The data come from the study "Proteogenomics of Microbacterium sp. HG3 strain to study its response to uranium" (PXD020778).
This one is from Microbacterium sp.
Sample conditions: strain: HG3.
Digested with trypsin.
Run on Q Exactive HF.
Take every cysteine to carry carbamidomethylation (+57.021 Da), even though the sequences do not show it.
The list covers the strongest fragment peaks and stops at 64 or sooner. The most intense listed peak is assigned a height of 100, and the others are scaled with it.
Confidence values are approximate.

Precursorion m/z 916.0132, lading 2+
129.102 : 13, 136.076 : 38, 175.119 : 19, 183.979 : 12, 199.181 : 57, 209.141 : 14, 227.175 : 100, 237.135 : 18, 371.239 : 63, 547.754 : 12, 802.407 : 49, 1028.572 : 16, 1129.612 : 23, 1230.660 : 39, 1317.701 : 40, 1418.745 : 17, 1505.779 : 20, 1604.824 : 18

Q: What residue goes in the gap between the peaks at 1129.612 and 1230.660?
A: It works out to 101.048, which fits threonine (T) (residue mass 101.048).

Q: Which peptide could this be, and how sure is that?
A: LIVSTSTTLITTNDPVR 0.99

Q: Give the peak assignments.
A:
* 227.175 = b2
* 371.239 = y3
* 199.181 = a2
* 802.407 = y7
* 1317.701 = y12
* 1230.660 = y11
* 1129.612 = y10
* 1505.779 = y14
* 175.119 = y1
* 1418.745 = y13
* 1028.572 = y9

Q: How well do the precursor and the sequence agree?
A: Calculated m/z: 916.0122; error: +1.1 ppm.

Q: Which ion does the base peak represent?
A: Peak at m/z 227.175, assigned b2: the first 2 residues (LI), charge 1+.

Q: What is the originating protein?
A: LLM class flavin-dependent oxidoreductase (F6W70_06900, A0AAD3X4C8, Microbacterium maritypicum), residues 83 to 99; number of other genes with the same peptide: 2.